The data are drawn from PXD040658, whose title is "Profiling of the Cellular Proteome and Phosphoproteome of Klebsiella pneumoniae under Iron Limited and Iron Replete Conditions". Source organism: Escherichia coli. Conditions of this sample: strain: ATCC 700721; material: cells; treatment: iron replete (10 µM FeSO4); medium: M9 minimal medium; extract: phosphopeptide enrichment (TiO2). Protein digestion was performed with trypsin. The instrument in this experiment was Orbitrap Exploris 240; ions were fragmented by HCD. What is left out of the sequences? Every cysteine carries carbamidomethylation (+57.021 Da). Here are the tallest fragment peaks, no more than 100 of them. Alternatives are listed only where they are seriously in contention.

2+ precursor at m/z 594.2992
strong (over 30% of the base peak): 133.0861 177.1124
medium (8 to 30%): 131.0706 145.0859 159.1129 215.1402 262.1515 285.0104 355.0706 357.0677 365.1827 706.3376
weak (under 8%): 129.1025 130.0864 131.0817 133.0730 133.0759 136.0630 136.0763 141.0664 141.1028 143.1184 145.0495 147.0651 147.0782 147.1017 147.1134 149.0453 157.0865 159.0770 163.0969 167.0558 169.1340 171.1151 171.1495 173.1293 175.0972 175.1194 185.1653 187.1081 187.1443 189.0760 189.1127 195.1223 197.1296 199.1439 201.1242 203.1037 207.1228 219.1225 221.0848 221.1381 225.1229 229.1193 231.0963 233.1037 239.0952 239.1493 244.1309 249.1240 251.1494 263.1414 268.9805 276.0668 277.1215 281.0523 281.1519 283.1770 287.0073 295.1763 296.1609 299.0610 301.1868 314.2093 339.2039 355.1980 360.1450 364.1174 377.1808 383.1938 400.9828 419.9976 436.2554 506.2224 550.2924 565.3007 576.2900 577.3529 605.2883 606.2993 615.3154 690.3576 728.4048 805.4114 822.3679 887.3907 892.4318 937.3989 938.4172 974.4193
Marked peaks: 175.1194 = y1 +R; 262.1515 = y2 +S; 377.1808 = y3 +D; 506.2224 = y4 +E; 605.2883 = y5 +V; 706.3376 = y6 +T; 805.4114 = y7 +V; 892.4318 = y8 +S; 225.1229 = b2 +(pyro)-QL; 296.1609 = b3 +A; 383.1938 = b4 +S; 365.1827 = b4-H2O; 565.3007 = b6-H2O; 197.1296 = a2; 355.1980 = a4
Ranking:
1. (pyro)-QLASVTVEDSR (prob. 99%)
Theoretical neutral mass: 1186.5830 Da | Error: +0.7 ppm | Cleavages seen: 9 of 10 | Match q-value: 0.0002 | Neutral mass: 1186.584 Da